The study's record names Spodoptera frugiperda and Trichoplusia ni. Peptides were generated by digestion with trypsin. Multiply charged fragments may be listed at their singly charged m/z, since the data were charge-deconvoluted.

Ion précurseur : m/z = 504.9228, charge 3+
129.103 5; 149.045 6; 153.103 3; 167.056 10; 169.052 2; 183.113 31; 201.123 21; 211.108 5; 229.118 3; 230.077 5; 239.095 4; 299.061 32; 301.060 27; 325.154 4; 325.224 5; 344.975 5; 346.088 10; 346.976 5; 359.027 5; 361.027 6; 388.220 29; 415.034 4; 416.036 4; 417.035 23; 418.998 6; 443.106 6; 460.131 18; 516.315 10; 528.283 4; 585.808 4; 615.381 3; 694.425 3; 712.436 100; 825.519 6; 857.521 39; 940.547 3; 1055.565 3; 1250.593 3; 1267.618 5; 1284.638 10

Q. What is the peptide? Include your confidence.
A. EVNDDDIPVKPSGK [firm]

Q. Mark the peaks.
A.
  388.22 y4
  516.32 y5
  615.38 y6
  712.44 y7
  825.52 y8
  940.55 y9
  1055.57 y10
  528.28 y10++
  585.81 y11++
  1284.64 y12
  229.12 b2
  129.10 y1-H2O
  694.43 y7-H2O
  1267.62 y12-NH3
  211.11 b2-H2O
  325.15 b3-H2O
  201.12 a2
  230.08 internal-ND
  325.22 internal-PVK
  346.09 internal-DDD
  460.13 internal-NDDD

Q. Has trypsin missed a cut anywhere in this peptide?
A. None present.

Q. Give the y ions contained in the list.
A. y4, y5, y6, y7, y8, y9, y10, y11 and y12.